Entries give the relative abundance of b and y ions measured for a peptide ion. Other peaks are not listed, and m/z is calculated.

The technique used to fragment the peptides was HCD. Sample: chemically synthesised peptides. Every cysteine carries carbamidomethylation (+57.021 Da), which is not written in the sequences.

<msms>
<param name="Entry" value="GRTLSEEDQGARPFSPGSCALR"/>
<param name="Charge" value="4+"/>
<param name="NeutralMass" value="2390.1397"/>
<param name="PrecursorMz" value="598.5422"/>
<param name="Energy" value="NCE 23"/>
<mz>288.203 303.655 359.240 380.692 387.193 424.208 428.262 444.707 501.921 508.736 515.294 519.271 540.263 583.278 606.303 624.319 644.336 650.816 659.838 663.324 688.349 752.378 760.377 772.876 773.379 809.891 816.392 888.406 893.429</mz>
<intensity>3 3 6 100 6 6 13 19 3 16 10 13 10 3 13 6 26 10 13 23 90 29 29 13 32 23 74 13 10</intensity>
<ann>"y2" "y5^2" "y3" "y7^2" "b7^2" "y8^2" "b4" "b8^2" "y14^3" "b9^2" "b5" "y4" "y15^3" "y16^3" "y5" "y11^2" "b6" "b12^2" "y12^2" "y6" "y13^2" "y14^2" "y7" "b14^2" "b7" "y15^2" "b15^2" "b8" "b17^2"</ann>
</msms>

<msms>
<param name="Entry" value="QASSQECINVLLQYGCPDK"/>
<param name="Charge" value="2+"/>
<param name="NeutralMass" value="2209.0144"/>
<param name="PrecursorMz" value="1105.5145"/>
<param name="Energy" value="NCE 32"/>
<mz>147.113 200.103 262.140 287.135 359.193 519.223 576.245 631.268 739.308 867.367 980.451 1093.535 1192.603 1306.646 1419.730 1579.761 1708.803</mz>
<intensity>7 25 8 16 100 26 65 7 81 52 66 85 27 67 28 30 19</intensity>
<ann>"y1" "b2" "y2" "b3" "y3" "y4" "y5" "b6" "y6" "y7" "y8" "y9" "y10" "y11" "y12" "y13" "y14"</ann>
</msms>

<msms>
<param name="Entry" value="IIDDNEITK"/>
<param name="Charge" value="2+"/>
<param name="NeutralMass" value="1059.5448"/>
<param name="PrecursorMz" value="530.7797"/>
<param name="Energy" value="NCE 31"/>
<mz>147.113 227.175 248.160 342.202 361.245 474.238 490.287 604.330 700.315 719.357 834.384 947.468</mz>
<intensity>2 13 7 1 6 2 2 8 2 10 100 29</intensity>
<ann>"y1" "b2" "y2" "b3" "y3" "y8^2" "y4" "y5" "b6" "y6" "y7" "y8"</ann>
</msms>

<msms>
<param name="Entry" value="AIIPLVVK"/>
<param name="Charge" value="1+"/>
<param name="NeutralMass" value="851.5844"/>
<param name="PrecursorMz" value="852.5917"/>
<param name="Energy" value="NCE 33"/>
<mz>147.113 185.128 246.181 298.213 345.250 395.265 458.334 508.349 555.386 607.418 668.471 706.486</mz>
<intensity>4 13 12 11 17 10 3 9 100 13 9 3</intensity>
<ann>"y1" "b2" "y2" "b3" "y3" "b4" "y4" "b5" "y5" "b6" "y6" "b7"</ann>
</msms>

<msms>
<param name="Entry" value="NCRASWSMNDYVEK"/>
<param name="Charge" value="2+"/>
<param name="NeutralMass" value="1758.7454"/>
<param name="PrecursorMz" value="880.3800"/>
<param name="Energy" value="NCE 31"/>
<mz>147.113 276.155 375.224 431.182 502.219 538.287 589.251 611.740 693.272 775.330 862.362 985.430 993.403 1107.446 1222.473 1385.536 1484.604 1613.647</mz>
<intensity>31 62 31 8 8 38 15 54 8 31 23 15 15 15 100 38 38 23</intensity>
<ann>"y1" "y2" "y3" "b3" "b4" "y4" "b5" "b10^2" "b11^2" "b6" "b7" "y8" "b8" "b9" "b10" "b11" "b12" "b13"</ann>
</msms>

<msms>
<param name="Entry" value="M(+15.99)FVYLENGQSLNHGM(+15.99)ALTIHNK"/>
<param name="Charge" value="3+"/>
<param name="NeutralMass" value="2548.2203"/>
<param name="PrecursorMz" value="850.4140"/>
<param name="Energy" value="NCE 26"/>
<mz>147.113 261.156 295.111 394.180 398.215 557.243 569.295 670.327 682.859 818.915 875.936 940.458 997.000 1078.531 1128.066 1202.065</mz>
<intensity>2 3 36 64 9 10 2 3 3 13 23 28 39 100 36 3</intensity>
<ann>"y1" "y2" "b2" "b3" "y3" "b4" "y10^2" "b5" "y12^2" "y15^2" "y16^2" "y17^2" "y18^2" "y19^2" "y20^2" "b21^2"</ann>
</msms>

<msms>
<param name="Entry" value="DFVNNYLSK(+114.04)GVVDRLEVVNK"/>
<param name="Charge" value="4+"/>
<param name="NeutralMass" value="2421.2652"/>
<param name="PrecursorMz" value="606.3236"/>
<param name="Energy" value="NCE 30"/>
<mz>147.113 261.156 263.103 360.224 362.171 429.264 459.293 486.777 490.619 519.630 536.311 557.325 585.846 588.335 611.679 614.356 649.693 687.708 688.357 720.731 721.380 735.425 778.941 835.483 866.404 917.015 974.037 1031.058</mz>
<intensity>20 45 72 10 9 5 6 7 13 30 23 17 13 10 10 81 14 34 31 55 41 18 100 95 10 47 30 7</intensity>
<ann>"y1" "y2" "b2" "y3" "b3" "y7^2" "y4" "y8^2" "y12^3" "y13^3" "y9^2" "y14^3" "y10^2" "y5" "y15^3" "y11^2" "y16^3" "y17^3" "b17^3" "y18^3" "b18^3" "y12^2" "y13^2" "y14^2" "b7" "y15^2" "y16^2" "y17^2"</ann>
</msms>

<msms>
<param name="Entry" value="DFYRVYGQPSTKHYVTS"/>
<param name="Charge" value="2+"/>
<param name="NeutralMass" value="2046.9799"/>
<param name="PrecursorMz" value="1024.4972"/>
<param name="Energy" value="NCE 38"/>
<mz>207.098 263.103 426.166 582.267 606.288 681.336 734.383 790.386 835.431 844.399 871.918 901.420 921.452 1019.516 1029.479 1213.564 1314.611 1442.706</mz>
<intensity>18 39 11 46 25 18 7 11 7 32 32 29 7 7 100 18 25 50</intensity>
<ann>"y2" "b2" "b3" "b4" "y5" "b5" "y6" "b13^2" "y7" "b6" "b14^2" "b7" "b15^2" "y9" "b8" "b10" "b11" "b12"</ann>
</msms>

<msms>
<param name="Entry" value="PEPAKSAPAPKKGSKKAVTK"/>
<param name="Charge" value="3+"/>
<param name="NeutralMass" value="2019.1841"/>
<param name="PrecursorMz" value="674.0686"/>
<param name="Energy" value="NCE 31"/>
<mz>147.113 227.103 248.160 395.193 418.266 473.806 523.287 586.380 601.848 670.425 681.357 705.943 749.459 813.507 818.509 849.025 887.023 897.552 937.547 946.604 962.073 1171.752</mz>
<intensity>4 53 8 4 4 8 2 11 8 15 2 8 26 15 11 8 4 100 2 8 4 2</intensity>
<ann>"y1" "b2" "y2" "b4" "y4" "y9^2" "b5" "y11^2" "b12^2" "y13^2" "b7" "y14^2" "y15^2" "y16^2" "y8" "y17^2" "b18^2" "y18^2" "b19^2" "y9" "y19^2" "y11"</ann>
</msms>

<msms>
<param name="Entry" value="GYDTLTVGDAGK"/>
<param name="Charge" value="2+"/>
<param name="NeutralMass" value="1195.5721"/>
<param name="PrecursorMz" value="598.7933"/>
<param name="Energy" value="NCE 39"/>
<mz>147.113 204.134 221.092 275.171 336.119 390.198 437.167 447.220 546.288 647.336 760.420 861.468 976.495</mz>
<intensity>20 51 53 97 29 27 15 100 46 73 19 12 10</intensity>
<ann>"y1" "y2" "b2" "y3" "b3" "y4" "b4" "y5" "y6" "y7" "y8" "y9" "y10"</ann>
</msms>

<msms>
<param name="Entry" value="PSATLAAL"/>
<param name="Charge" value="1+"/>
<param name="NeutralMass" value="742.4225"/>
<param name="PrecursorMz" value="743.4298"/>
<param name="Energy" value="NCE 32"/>
<mz>132.102 185.092 203.139 256.129 274.176 357.177 387.260 470.261 488.308 541.298 612.335</mz>
<intensity>2 24 6 66 6 100 2 53 2 67 27</intensity>
<ann>"y1" "b2" "y2" "b3" "y3" "b4" "y4" "b5" "y5" "b6" "b7"</ann>
</msms>

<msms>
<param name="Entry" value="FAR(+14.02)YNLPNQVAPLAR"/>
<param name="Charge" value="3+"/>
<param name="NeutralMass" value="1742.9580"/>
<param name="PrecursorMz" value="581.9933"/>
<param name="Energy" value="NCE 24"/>
<mz>228.650 264.169 377.732 390.214 438.740 456.293 483.280 495.761 527.330 539.822 559.791 609.325 626.398 644.844 666.336 754.457 779.420 868.500 965.553 990.516 1118.574 1217.643 1288.680</mz>
<intensity>10 7 1 5 11 43 44 11 100 2 60 26 50 8 7 17 79 12 9 9 7 2 1</intensity>
<ann>"y4^2" "y5^2" "y7^2" "b6^2" "b7^2" "y4" "y9^2" "b8^2" "y5" "y10^2" "b9^2" "b10^2" "y6" "b11^2" "b5" "y7" "b6" "y8" "y9" "b8" "b9" "b10" "b11"</ann>
</msms>

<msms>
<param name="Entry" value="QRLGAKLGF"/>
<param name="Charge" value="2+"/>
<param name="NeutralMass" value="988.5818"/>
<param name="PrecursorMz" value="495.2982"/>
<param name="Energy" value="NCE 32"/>
<mz>166.086 223.108 285.167 327.706 336.192 384.248 412.759 455.272 464.287 526.310 654.405 705.429 767.489</mz>
<intensity>53 35 9 10 10 58 45 4 8 29 100 4 22</intensity>
<ann>"y1" "y2" "b2" "b6^2" "y3" "b7^2" "b8^2" "b4" "y4" "b5" "b6" "y7" "b7"</ann>
</msms>

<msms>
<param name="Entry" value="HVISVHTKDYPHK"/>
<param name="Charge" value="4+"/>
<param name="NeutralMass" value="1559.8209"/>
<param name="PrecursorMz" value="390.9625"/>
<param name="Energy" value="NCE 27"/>
<mz>147.113 191.116 237.135 272.648 284.172 337.193 339.854 342.510 350.219 381.224 394.208 437.251 442.238 444.732 472.246 509.277 513.262 536.319 544.288 606.312 659.315 888.457</mz>
<intensity>56 36 100 36 33 28 39 28 31 97 25 56 11 22 31 64 61 28 25 53 14 14</intensity>
<ann>"y1" "y3^2" "b2" "y4^2" "y2" "b6^2" "b9^3" "y8^3" "b3" "y3" "y6^2" "b4" "y11^3" "y7^2" "b12^3" "b9^2" "y8^2" "b5" "y4" "y10^2" "y5" "y7"</ann>
</msms>